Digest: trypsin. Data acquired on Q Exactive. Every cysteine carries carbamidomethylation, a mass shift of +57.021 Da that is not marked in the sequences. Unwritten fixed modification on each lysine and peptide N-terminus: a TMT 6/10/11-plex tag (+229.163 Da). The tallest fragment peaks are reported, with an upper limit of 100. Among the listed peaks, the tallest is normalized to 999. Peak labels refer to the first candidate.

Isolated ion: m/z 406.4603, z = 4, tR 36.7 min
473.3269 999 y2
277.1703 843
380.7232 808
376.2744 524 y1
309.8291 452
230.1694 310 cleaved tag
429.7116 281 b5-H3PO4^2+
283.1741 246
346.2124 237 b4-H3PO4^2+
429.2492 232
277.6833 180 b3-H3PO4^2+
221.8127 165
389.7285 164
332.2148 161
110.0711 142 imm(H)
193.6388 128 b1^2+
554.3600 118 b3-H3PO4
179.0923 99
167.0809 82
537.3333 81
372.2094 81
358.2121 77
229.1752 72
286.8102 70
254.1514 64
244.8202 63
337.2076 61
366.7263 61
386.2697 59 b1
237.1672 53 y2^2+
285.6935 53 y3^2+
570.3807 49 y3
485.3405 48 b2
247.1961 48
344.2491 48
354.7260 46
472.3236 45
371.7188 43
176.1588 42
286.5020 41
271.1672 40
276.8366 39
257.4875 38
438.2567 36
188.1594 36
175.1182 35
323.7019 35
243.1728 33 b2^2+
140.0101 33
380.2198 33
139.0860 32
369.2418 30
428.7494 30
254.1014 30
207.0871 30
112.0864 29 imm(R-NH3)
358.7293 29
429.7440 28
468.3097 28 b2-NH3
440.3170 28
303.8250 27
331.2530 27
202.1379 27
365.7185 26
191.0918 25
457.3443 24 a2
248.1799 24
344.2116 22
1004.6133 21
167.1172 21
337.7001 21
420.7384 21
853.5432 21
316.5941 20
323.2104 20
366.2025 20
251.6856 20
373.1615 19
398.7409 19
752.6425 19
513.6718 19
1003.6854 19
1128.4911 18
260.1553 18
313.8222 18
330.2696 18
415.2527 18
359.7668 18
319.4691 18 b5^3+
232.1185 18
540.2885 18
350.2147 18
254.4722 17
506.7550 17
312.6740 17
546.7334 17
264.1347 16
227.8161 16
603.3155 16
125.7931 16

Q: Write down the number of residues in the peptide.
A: It has 9 residues.

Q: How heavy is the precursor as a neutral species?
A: By the relation M = (m/z − 1.00728) × 4, M is 1621.812 Da.

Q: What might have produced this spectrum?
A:
  RVS[Phospho]HS[Phospho]PPPK | 99%

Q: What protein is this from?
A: Serine/arginine repetitive matrix protein 1 (SRRM1, Q8IYB3), residues 634 to 642.